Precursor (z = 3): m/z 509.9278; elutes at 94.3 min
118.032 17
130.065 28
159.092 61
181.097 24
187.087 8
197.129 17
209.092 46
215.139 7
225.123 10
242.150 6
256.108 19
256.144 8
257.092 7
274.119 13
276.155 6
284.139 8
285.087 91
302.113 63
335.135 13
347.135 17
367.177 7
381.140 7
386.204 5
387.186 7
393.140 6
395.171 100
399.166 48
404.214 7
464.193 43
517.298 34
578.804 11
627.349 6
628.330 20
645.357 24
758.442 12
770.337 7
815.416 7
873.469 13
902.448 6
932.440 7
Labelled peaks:
W immonium 159.092
a2 215.139
b2-H2O 225.123
y2 276.155
y3-H2O 386.204
y3-NH3 387.186
PWD internal 399.166
y3 404.214
y4 517.298
y9++ 578.804
y5-H2O 627.349
y5-NH3 628.330
y5 645.357
y6 758.442
b6 770.337
y7 873.469
Top candidate: ELEPWDLQLQEK - 0.99
Modifications: none
Theoretical neutral mass: 1526.7617 Da
Precursor error: -0.1 ppm
Explained intensity: 33%
Source protein: Structural maintenance of chromosomes protein 4 (SMC4, Q12267)
Protein's organism: Saccharomyces cerevisiae
Measured neutral mass: 1526.762 Da
Stretches of unproven order: E1-E3, P4-W5, E11-K12

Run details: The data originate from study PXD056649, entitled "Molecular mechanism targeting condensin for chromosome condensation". The material is from Saccharomyces cerevisiae. Sample details: material: recombinant full-length Sgo1 with condensin holo-complex; treatment: BS3 crosslinking; extract: gel band, GluC then trypsin digest. Proteolysis: trypsin. Tandem mass spectra were obtained on Orbitrap Fusion Lumos.